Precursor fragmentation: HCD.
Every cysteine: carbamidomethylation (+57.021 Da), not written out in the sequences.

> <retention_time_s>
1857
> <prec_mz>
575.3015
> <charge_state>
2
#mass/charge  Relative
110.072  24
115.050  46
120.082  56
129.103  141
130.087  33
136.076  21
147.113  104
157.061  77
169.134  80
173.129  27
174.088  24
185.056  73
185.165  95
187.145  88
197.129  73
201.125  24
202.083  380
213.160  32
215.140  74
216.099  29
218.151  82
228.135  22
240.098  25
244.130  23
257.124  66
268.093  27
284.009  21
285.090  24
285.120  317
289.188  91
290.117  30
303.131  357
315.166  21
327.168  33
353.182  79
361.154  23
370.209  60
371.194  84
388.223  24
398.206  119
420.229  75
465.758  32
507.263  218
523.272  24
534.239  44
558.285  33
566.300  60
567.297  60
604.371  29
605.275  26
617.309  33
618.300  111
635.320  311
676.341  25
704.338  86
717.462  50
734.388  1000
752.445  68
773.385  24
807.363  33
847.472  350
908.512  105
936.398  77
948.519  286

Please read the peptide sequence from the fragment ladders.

The precursor, m/z 575.3015 with charge state 2+, has neutral mass 1148.588 Da.

We read the y series from the C-terminus, starting from water plus a proton (19.018):
y1 147.113: +128.095 = K
y2 218.151: +71.038 = A
y3 289.188: +71.037 = A
y4 420.229: +131.041 = M
y5 507.263: +87.034 = S
y6 635.320: +128.057 = Q
y7 734.388: +99.068 = V
y8 847.472: +113.084 = L/I
y9 948.519: +101.047 = T
Last y ion to MH+: 201.08 = a gap that fits N + S (order open)

Reading the b ions from the N-terminus, with a proton (1.007) as the start:
b2 202.083: +201.076 = a gap that fits N + S (order open)
b3 303.131: +101.048 = T

Together the steps give {201.076}TLVQSMAAK, with each open stretch written as its mass. I and L are not distinguished.

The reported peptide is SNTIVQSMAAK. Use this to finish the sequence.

The gap of 201.076 is SN, calculated 201.075.
Its calculated mass is 1148.586 Da, and the precursor gives 1148.588.

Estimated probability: 0.99
Fragment ions: 129.103 = y1-H2O+, 130.087 = y1-NH3+, 147.113 = y1+, 174.088 = a2+, 185.056 = b2-NH3+, 185.165 = int(IV-CO), 187.145 = int(TI-CO), 197.129 = int(TI-H2O), 201.125 = y2-NH3+, 202.083 = b2+, 213.160 = int(IV), 215.140 = int(TI), 216.099 = int(NT), 218.151 = y2+, 228.135 = int(VQ), 285.120 = b3-H2O+, 289.188 = y3+, 290.117 = int(SMA), 303.131 = b3+, 315.166 = int(VQS), 361.154 = int(SMAA), 398.206 = b4-H2O+, 420.229 = y4+, 465.758 = y9-H2O++, 507.263 = y5+, 523.272 = y10-NH3++, 566.300 = parent-H2O++, 617.309 = y6-H2O+, 618.300 = y6-NH3+, 635.320 = y6+, 734.388 = y7+, 847.472 = y8+, 948.519 = y9+